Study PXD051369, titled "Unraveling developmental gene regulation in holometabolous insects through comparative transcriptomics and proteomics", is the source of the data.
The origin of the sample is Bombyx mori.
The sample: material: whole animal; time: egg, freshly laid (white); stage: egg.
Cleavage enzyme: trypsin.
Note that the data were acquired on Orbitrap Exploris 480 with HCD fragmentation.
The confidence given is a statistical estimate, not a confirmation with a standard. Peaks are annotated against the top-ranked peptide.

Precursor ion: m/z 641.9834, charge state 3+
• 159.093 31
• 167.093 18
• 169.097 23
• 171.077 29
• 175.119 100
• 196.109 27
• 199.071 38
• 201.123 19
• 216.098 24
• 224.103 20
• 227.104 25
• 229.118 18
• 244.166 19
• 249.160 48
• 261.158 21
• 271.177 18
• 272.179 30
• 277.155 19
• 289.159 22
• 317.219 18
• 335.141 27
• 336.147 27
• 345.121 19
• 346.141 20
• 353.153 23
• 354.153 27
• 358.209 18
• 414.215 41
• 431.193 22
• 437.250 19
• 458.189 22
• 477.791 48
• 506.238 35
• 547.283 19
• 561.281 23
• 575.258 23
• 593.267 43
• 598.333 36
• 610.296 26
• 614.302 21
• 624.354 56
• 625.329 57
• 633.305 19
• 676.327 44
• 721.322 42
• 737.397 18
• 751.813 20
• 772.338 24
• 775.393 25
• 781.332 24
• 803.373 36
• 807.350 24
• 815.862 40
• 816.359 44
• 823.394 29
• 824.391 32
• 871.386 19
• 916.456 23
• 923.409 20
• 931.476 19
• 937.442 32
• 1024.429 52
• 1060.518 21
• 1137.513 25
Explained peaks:
547.28: y4
676.33: y5 +E
823.39: y6 +F
937.44: y7 +N
561.28: y9++ +LA
824.39: y13++
277.16: b2 +YL
414.22: b3 +H
803.37: b6 +PEY
916.46: b7 +L
249.16: a2
Suggested sequence: YLHPEYLANFEEDRK [probable, 90%]
Calculated mass: 1922.9163 Da | Precursor mass error: +6.3 ppm | Share of listed intensity explained: 19% | Cleavages seen: 8 of 14 | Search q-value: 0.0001 | Precursor neutral mass: 1922.928 Da | Stretches of unproven order: Y1-L2, P4-Y6, E12-K15